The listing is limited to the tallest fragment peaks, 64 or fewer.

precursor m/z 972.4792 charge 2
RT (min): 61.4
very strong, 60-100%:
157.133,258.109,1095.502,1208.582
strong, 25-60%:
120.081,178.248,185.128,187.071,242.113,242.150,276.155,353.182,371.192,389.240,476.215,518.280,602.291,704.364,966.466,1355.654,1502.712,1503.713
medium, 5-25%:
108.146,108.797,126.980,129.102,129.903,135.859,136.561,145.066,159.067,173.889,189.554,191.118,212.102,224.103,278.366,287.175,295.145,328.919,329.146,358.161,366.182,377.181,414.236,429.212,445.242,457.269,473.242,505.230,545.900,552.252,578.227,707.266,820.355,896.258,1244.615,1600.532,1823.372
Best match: ALGEAFFLEDFWELEK
Posterior probability: 0.99
Next best: nothing close
Modifications: none
Precursor error: +4.4 ppm
Backbone bonds with an ion: 12 of 15
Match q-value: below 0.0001
Source protein: Na(+)-translocating NADH-quinone reductase subunit F (nqrF, A0A2A6EE71)
Protein positions: 325-340
Species: Prevotella intermedia
Measured neutral mass: 1942.944 Da
What each peak is: 120.08 imm F, 129.10 y1-18, 157.13 a2, 185.13 b2, 187.07 internal GE, 242.15 b3, 258.11 internal GEA, 276.16 y2, 295.15 internal FF, 353.18 b4-18, 358.16 internal LED, 366.18 internal AFF, 371.19 b4, 389.24 y3, 429.21 internal WEL, 505.23 internal FLED, 518.28 y4, 578.23 internal EDFW, 704.36 y5, 966.47 y7, 1095.50 y8, 1208.58 y9, 1355.65 y10, 1502.71 y11, 1503.71 y11 M+1

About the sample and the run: Species sampled: Prevotella intermedia ATCC 25611 = DSM 20706. Experimental condition: strain: ATCC 25611. Proteins were cut into peptides with trypsin. The instrument was Orbitrap Fusion Lumos.